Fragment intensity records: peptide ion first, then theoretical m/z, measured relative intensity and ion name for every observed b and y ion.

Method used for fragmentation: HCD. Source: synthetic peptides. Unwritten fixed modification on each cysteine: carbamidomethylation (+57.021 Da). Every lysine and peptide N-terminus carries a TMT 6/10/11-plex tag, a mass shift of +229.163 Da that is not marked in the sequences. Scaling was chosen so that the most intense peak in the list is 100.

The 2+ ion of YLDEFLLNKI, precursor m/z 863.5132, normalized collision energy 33
393.234 (58) b1 | 489.360 (23) y2 |
506.318 (33) b2 | 603.403 (49) y3 |
621.345 (100) b3 | 716.487 (45) y4 |
750.387 (38) b4 | 797.966 (70) b9^2 |
829.571 (31) y5 | 897.456 (36) b5 |
976.639 (30) y6 | 1010.540 (41) b6 |
1105.682 (53) y7 | 1123.624 (25) b7 |
1220.709 (27) y8 | 1237.667 (13) b8 |
1333.793 (31) y9

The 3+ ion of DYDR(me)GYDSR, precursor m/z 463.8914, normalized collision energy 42
175.119 (22) y1 | 262.151 (100) y2 |
345.197 (22) b1 | 377.178 (7) y3 |
384.193 (7) y6^2 | 397.206 (3) b4^2 |
425.716 (3) b5^2 | 507.248 (5) b6^2 |
508.260 (7) b2 | 523.239 (8) y8^2 |
540.241 (2) y4 | 564.762 (24) b7^2 |
597.263 (17) y5 | 608.278 (2) b8^2 |
623.287 (19) b3

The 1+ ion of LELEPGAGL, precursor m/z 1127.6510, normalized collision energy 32
189.123 (1) y2 | 317.182 (1) y4 |
343.254 (13) b1 | 414.235 (20) y5 |
472.297 (42) b2 | 585.381 (34) b3 |
714.424 (100) b4 | 811.476 (4) b5 |
868.498 (7) b6 | 939.535 (8) b7 |
996.556 (3) b8

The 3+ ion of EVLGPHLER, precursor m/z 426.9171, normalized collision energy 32
175.119 (22) y1 | 277.656 (25) y4^2 |
304.162 (12) y2 | 326.182 (22) y5^2 |
354.693 (11) y6^2 | 359.213 (38) b1 |
411.235 (4) y7^2 | 417.246 (52) y3 |
431.753 (10) b6^2 | 458.281 (76) b2 |
460.769 (2) y8^2 | 488.295 (1) b7^2 |
552.816 (1) b8^2 | 554.305 (57) y4 |
571.365 (27) b3 | 628.387 (100) b4 |
651.357 (22) y5 | 708.379 (36) y6 |
725.440 (4) b5 | 821.463 (10) y7 |
920.531 (3) y8

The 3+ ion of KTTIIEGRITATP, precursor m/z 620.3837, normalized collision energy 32
116.071 (100) y1 | 217.118 (30) y2 |
294.218 (28) b1^2 | 344.742 (28) b2^2 |
395.265 (94) b3^2 | 451.807 (76) b4^2 |
508.349 (48) b5^2 | 572.871 (57) b6^2 |
587.428 (6) b1 | 601.381 (13) b7^2 |
679.432 (4) b8^2 | 715.410 (33) y7 |
786.498 (11) b10^2 | 822.016 (20) b11^2 |
844.452 (20) y8 | 872.540 (54) b12^2 |
957.536 (28) y9 | 1070.620 (15) y10 |
1171.668 (4) y11 | 1272.716 (7) y12

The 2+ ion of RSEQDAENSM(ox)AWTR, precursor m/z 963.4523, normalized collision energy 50
175.119 (100) y1 | 276.167 (20) y2 |
386.271 (23) b1 | 462.246 (8) y3 |
473.303 (5) b2 | 523.259 (20) b7^2 |
533.283 (16) y4 | 580.281 (21) b8^2 |
602.346 (28) b3 | 623.797 (7) b9^2 |
730.405 (12) b4 | 845.431 (51) b5 |
916.469 (5) b6 | 1045.511 (16) b7 |
1159.554 (9) b8

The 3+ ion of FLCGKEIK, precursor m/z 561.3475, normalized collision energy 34
376.276 (37) y1 | 377.239 (51) b1 |
488.334 (7) y4^2 | 489.360 (28) y2 |
490.323 (25) b2 | 516.845 (36) y5^2 |
532.820 (21) b5^2 | 596.860 (80) y6^2 |
597.341 (81) b6^2 | 618.402 (14) y3 |
650.353 (16) b3 | 653.402 (100) y7^2 |
707.375 (3) b4

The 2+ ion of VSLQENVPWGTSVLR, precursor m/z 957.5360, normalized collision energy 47
175.119 (91) y1 | 288.203 (17) y2 |
329.239 (97) b1 | 387.271 (9) y3 |
416.271 (100) b2 | 474.303 (12) y4 |
529.355 (50) b3 | 575.351 (5) y5 |
632.373 (8) y6 | 657.413 (45) b4 |
786.456 (43) b5 | 818.452 (4) y7 |
900.499 (49) b6 | 915.505 (20) y8 |
999.567 (6) b7 | 1014.573 (5) y9 |
1128.616 (4) y10 | 1257.659 (3) y11

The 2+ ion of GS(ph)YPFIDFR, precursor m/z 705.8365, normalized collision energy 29
175.119 (6) y1 | 287.192 (3) b1 |
322.187 (100) y2 | 437.214 (3) y3 |
454.190 (8) b2 | 617.253 (3) b3 |
794.420 (8) y6 | 861.375 (2) b5 |
957.483 (9) y7 | 974.459 (4) b6 |
1089.486 (25) b7